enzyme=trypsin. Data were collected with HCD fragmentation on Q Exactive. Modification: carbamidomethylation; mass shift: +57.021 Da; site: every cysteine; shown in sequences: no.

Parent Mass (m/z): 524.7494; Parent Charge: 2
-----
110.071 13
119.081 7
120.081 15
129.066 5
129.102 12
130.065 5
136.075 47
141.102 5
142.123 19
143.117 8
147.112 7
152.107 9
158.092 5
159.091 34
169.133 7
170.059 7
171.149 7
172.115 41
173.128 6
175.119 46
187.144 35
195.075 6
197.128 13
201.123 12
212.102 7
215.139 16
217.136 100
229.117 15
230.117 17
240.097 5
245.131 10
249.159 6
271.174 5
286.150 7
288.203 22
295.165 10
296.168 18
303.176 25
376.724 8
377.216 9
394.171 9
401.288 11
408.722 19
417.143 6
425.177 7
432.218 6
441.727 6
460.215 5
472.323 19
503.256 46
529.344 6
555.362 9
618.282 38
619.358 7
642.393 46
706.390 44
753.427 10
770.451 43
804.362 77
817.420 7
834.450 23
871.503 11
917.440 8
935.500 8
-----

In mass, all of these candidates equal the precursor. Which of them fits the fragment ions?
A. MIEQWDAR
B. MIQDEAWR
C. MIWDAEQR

C - MIWDAEQR.

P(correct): 0.99
Peak labels:
217.136 → a2
804.362 → y6
175.119 → y1
503.256 → y4
618.282 → y5
159.091 → W immonium
303.176 → y2
245.131 → b2
394.171 → y6-NH3²⁺
917.440 → y7
286.150 → y2-NH3
432.218 → y3
158.092 → y1-NH3